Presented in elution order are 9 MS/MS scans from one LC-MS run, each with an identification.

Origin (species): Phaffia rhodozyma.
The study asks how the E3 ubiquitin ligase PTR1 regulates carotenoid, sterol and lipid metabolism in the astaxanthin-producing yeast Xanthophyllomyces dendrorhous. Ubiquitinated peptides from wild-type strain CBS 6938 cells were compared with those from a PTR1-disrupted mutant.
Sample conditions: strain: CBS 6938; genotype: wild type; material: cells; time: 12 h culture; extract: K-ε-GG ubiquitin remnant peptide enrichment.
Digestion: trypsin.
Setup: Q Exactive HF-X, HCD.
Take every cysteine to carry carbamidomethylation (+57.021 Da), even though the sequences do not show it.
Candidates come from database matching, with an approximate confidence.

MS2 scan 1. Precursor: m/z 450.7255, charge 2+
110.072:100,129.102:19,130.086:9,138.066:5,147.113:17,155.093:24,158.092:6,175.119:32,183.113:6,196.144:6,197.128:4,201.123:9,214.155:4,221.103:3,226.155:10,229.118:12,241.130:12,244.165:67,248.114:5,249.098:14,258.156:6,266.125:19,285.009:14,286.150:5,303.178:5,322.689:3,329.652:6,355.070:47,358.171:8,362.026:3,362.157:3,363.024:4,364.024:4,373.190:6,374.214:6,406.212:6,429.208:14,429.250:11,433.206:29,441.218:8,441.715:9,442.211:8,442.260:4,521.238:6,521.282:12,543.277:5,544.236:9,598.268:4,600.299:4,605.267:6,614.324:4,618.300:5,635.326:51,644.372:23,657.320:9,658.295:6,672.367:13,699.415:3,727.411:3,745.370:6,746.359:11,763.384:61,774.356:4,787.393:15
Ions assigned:
| m/z | ion |
|---|---|
| 175.119 | y1 +R |
| 303.178 | y2 +Q |
| 374.214 | y3 +A |
| 521.282 | y4 +F |
| 635.326 | y5 +N |
| 763.384 | y6 +Q |
| 266.125 | b2 +HQ |
| 598.268 | b5 +NFA |
| 158.092 | y1-NH3 |
| 286.150 | y2-NH3 |
| 618.300 | y5-NH3 |
| 746.359 | y6-NH3 |
| 248.114 | b2-H2O |
| 249.098 | b2-NH3 |
| 362.157 | b3-H2O |
| 441.715 | precursor-H2O²⁺ |
| 442.211 | precursor-NH3²⁺ |
| 110.072 | imm. H |
Peptide matches:
1. HQNFAQR (99%)
PTMs: none
Chemical formula: C38H57N15O11
Matched intensity: 42%
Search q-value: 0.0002
Protein's organism: Phaffia rhodozyma

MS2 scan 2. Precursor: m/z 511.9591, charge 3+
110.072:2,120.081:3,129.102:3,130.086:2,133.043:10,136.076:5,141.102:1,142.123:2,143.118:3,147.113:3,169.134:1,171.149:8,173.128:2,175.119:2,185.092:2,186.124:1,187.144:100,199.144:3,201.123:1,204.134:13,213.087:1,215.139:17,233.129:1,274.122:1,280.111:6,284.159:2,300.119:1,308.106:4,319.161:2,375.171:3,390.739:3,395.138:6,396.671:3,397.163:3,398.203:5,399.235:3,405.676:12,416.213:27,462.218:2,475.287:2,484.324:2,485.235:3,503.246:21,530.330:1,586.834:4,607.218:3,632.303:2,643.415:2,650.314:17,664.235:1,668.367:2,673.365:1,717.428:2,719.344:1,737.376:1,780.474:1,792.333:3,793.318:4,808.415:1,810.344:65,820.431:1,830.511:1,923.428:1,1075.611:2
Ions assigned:
| m/z | ion |
|---|---|
| 147.113 | y1 +K |
| 475.287 | y5 |
| 717.428 | y6 +K[GG] |
| 830.511 | y7 +I |
| 1075.611 | y10 +SSA |
| 586.834 | y11²⁺ +P |
| 668.367 | y12²⁺ +Y |
| 199.144 | b2 +VV |
| 129.102 | y1-H2O |
| 130.086 | y1-NH3 |
| 171.149 | a2 |
| 136.076 | imm. Y |
Peptide matches:
1. VVYPSSAIK[GG]TGAVK (90%)
PTMs: a diglycine remnant of ubiquitin on K9
Chemical formula: C69H116N18O21
Matched intensity: 9%
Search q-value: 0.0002
Protein's organism: Phaffia rhodozyma
Apparently also in the isolation window: TICFSPDGK, 2+, precursor 512.74. Ions: y2 204.134, b2 215.139, y3 319.161, b3 375.171, y4 416.213, y5 503.246, y6 650.314, y7 810.344, y8 923.428

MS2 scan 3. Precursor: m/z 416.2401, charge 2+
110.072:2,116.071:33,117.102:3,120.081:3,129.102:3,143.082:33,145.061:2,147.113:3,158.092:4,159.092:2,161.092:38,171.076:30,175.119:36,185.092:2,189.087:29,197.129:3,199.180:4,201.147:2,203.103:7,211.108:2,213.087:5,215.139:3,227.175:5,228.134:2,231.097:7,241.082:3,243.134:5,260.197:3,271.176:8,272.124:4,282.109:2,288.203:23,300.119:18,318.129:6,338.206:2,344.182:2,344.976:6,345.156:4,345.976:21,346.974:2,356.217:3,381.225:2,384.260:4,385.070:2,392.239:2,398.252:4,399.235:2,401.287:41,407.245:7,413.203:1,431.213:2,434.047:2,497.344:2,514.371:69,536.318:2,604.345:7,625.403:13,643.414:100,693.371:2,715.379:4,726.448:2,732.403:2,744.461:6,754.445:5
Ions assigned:
| m/z | ion |
|---|---|
| 147.113 | y1 +K |
| 260.197 | y2 +L |
| 604.345 | y5 +TGW |
| 732.403 | y6 +Q |
| 228.134 | b2 +VQ |
| 129.102 | y1-H2O |
| 715.379 | y6-NH3 |
| 211.108 | b2-NH3 |
| 159.092 | imm. W |
Peptide matches:
1. VQTGWLK (90%)
PTMs: none
Chemical formula: C39H62N10O10
Matched intensity: 4%
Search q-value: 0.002
Protein's organism: Phaffia rhodozyma

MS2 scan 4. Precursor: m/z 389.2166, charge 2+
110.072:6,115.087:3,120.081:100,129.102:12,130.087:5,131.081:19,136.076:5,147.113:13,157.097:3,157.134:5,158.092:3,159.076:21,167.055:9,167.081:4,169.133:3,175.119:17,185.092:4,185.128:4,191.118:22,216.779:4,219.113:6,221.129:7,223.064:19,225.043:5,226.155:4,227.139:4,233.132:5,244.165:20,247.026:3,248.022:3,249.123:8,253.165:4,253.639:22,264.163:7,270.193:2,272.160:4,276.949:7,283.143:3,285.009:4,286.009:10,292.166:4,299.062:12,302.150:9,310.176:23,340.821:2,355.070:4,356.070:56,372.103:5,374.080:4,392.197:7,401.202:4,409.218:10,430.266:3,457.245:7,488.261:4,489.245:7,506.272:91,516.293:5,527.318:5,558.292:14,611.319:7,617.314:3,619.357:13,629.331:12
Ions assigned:
| m/z | ion |
|---|---|
| 175.119 | y1 +R |
| 409.218 | y3 +SF |
| 506.272 | y4 +P |
| 253.639 | y4²⁺ |
| 619.357 | y5 +L |
| 159.076 | b2 +SA |
| 272.160 | b3 +L |
| 158.092 | y1-NH3 |
| 392.197 | y3-NH3 |
| 488.261 | y4-H2O |
| 489.245 | y4-NH3 |
| 131.081 | a2 |
| 244.165 | a3 |
| 157.097 | PS-CO internal |
| 157.134 | AL-CO internal |
| 167.081 | PS-H2O internal |
| 185.092 | PS internal |
| 185.128 | AL internal |
| 120.081 | imm. F |
Peptide matches:
1. SALPSFR (85%)
PTMs: none
Chemical formula: C35H56N10O10
Matched intensity: 50%
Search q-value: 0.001
Protein's organism: Phaffia rhodozyma

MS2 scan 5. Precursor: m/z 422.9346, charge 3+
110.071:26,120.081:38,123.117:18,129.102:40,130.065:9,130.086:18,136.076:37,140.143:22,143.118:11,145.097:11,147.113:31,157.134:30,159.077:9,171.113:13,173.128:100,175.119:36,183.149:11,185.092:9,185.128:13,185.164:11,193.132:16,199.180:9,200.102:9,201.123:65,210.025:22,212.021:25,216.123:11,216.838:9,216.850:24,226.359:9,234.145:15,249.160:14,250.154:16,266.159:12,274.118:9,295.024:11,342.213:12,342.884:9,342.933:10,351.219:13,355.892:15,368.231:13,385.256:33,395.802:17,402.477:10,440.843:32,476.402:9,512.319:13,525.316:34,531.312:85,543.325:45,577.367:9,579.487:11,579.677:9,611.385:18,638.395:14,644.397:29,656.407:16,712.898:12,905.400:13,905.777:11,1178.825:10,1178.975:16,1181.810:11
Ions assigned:
| m/z | ion |
|---|---|
| 175.119 | y1 +R |
| 385.256 | y3 +PI |
| 193.132 | y3²⁺ |
| 543.325 | y5 +GT |
| 656.407 | y6 +L |
| 171.113 | b2 +LG |
| 512.319 | b4 +VK[GG] |
| 611.385 | b5 +V |
| 368.231 | y3-NH3 |
| 525.316 | y5-H2O |
| 638.395 | y6-H2O |
| 143.118 | a2 |
Peptide matches:
1. LGVK[GG]VLGTPIR (99%)
PTMs: a diglycine remnant of ubiquitin on K4
Chemical formula: C57H103N17O15
Matched intensity: 20%
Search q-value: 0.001
Protein's organism: Phaffia rhodozyma

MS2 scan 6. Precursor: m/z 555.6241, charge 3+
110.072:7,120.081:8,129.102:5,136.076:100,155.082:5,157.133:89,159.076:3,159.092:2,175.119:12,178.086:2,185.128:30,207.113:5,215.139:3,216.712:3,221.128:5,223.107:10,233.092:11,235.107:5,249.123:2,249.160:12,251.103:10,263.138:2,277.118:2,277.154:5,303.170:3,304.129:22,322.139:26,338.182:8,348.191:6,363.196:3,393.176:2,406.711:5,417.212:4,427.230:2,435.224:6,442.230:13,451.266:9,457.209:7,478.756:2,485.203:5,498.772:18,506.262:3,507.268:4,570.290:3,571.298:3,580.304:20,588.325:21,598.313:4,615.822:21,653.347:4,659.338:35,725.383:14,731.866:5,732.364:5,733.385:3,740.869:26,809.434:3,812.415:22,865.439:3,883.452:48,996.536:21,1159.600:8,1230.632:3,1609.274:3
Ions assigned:
| m/z | ion |
|---|---|
| 175.119 | y1 +R |
| 338.182 | y2 +Y |
| 451.266 | y3 +L |
| 588.325 | y4 +H |
| 725.383 | y5 +H |
| 363.196 | y5²⁺ |
| 812.415 | y6 +S |
| 406.711 | y6²⁺ |
| 883.452 | y7 +A |
| 442.230 | y7²⁺ |
| 996.536 | y8 +I |
| 498.772 | y8²⁺ |
| 1159.600 | y9 +Y |
| 580.304 | y9²⁺ |
| 1230.632 | y10 +A |
| 615.822 | y10²⁺ |
| 659.338 | y11²⁺ +S |
| 740.869 | y12²⁺ +Y |
| 185.128 | b2 +AL |
| 348.191 | b3 +Y |
| 435.224 | b4 +S |
| 506.262 | b5 +A |
| 571.298 | y4-NH3 |
| 865.439 | y7-H2O |
| 731.866 | y12-H2O²⁺ |
| 417.212 | b4-H2O |
| 157.133 | a2 |
| 159.076 | SA internal |
| 207.113 | AY-CO internal |
| 223.107 | YS-CO internal |
| 233.092 | YS-H2O internal |
| 235.107 | AY internal |
| 249.160 | LY-CO internal |
| 251.103 | YS internal |
| 277.154 | LY internal |
| 304.129 | YSA-H2O internal |
| 322.139 | YSA internal |
| 485.203 | YSAY internal |
| 110.072 | imm. H |
| 136.076 | imm. Y |
| 732.364 | y12-H2O²⁺ 13C |
Peptide matches:
1. ALYSAYIASHHLYR (99%)
PTMs: none
Chemical formula: C78H113N21O20
Matched intensity: 89%
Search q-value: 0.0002
Protein's organism: Phaffia rhodozyma

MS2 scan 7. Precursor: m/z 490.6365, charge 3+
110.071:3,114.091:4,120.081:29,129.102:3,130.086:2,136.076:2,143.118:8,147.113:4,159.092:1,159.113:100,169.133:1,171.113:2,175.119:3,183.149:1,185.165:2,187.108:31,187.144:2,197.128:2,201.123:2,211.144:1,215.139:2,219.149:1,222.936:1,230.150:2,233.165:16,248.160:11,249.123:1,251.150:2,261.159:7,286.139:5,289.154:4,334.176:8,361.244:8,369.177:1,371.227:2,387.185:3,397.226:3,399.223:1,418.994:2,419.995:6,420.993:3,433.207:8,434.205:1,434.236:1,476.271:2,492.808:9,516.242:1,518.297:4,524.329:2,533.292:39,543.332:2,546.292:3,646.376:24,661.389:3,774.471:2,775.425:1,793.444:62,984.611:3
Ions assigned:
| m/z | ion |
|---|---|
| 175.119 | y1 +R |
| 524.329 | y4 +HIV |
| 661.389 | y5 +H |
| 774.471 | y6 +L |
| 984.611 | y8 +PI |
| 492.808 | y8²⁺ |
| 543.332 | y9²⁺ +T |
| 171.113 | b2 +GI |
| 143.118 | a2 |
| 110.071 | imm. H |
Peptide matches:
1. GIITTPILHHIVR (90%)
PTMs: none
Chemical formula: C68H116N20O16
Matched intensity: 8%
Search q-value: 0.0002
Protein's organism: Phaffia rhodozyma

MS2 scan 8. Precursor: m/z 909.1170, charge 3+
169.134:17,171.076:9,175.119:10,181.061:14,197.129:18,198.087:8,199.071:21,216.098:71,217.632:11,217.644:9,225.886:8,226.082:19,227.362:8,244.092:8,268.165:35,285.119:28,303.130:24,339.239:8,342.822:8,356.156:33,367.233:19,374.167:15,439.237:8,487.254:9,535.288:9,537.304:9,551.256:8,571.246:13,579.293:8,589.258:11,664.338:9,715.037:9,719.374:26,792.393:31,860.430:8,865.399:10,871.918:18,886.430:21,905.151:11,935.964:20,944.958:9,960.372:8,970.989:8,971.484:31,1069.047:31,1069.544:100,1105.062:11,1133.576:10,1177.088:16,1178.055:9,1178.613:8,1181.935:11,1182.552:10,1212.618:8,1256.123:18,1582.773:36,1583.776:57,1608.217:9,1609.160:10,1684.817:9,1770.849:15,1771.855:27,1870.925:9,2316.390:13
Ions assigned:
| m/z | ion |
|---|---|
| 535.288 | y5 |
| 719.374 | y7 +PS |
| 1582.773 | y15 |
| 1770.849 | y17 +ST |
| 970.989 | y19²⁺ +AV |
| 1069.047 | y21²⁺ +PV |
| 216.098 | b2 +SQ |
| 303.130 | b3 +S |
| 374.167 | b4 +A |
| 589.258 | b7 +SGA |
| 198.087 | b2-H2O |
| 199.071 | b2-NH3 |
| 285.119 | b3-H2O |
| 356.156 | b4-H2O |
| 571.246 | b7-H2O |
| 268.165 | APV internal |
| 367.233 | PVAV internal |
| 1583.776 | y15 13C |
| 1771.855 | y17 13C |
Peptide matches:
1. SQSASGAPVAVSTPSTSSFEKPSPFGSK (90%)
PTMs: none
Chemical formula: C118H185N31O43
Matched intensity: 44%
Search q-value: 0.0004
Protein's organism: Phaffia rhodozyma

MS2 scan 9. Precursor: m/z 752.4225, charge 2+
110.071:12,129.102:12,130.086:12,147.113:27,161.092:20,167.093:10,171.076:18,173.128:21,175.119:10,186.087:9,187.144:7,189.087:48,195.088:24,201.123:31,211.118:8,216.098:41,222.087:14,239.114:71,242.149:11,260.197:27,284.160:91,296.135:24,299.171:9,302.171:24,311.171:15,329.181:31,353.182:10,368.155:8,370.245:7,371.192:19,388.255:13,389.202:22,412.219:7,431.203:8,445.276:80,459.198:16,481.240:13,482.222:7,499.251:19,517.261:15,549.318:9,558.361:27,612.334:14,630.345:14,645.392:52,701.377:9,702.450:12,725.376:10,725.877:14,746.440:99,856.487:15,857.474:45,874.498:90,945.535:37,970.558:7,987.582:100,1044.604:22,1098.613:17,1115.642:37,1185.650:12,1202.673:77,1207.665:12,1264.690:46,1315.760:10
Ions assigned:
| m/z | ion |
|---|---|
| 147.113 | y1 +K |
| 260.197 | y2 +I |
| 388.255 | y3 +Q |
| 445.276 | y4 +G |
| 558.361 | y5 +I |
| 645.392 | y6 +S |
| 746.440 | y7 +T |
| 874.498 | y8 +Q |
| 987.582 | y9 +L |
| 1115.642 | y10 +Q |
| 1202.673 | y11 +S |
| 1315.760 | y12 +L |
| 189.087 | b2 +TS |
| 302.171 | b3 +L |
| 389.202 | b4 +S |
| 517.261 | b5 +Q |
| 630.345 | b6 +L |
| 129.102 | y1-H2O |
| 130.086 | y1-NH3 |
| 370.245 | y3-H2O |
| 856.487 | y8-H2O |
| 857.474 | y8-NH3 |
| 970.558 | y9-NH3 |
| 1098.613 | y10-NH3 |
| 549.318 | y10-H2O²⁺ |
| 1185.650 | y11-NH3 |
| 171.076 | b2-H2O |
| 284.160 | b3-H2O |
| 371.192 | b4-H2O |
| 499.251 | b5-H2O |
| 612.334 | b6-H2O |
| 161.092 | a2 |
| 173.128 | SL-CO internal |
| 186.087 | GQ internal |
| 201.123 | SL internal |
| 216.098 | SQ internal |
| 242.149 | QL internal |
| 299.171 | IGQ internal |
| 311.171 | LSQ-H2O internal |
| 329.181 | LSQ internal |
Peptide matches:
1. TSLSQLQTSIGQIK (99%)
PTMs: none
Chemical formula: C64H114N18O23
Matched intensity: 75%
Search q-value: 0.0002
Protein's organism: Phaffia rhodozyma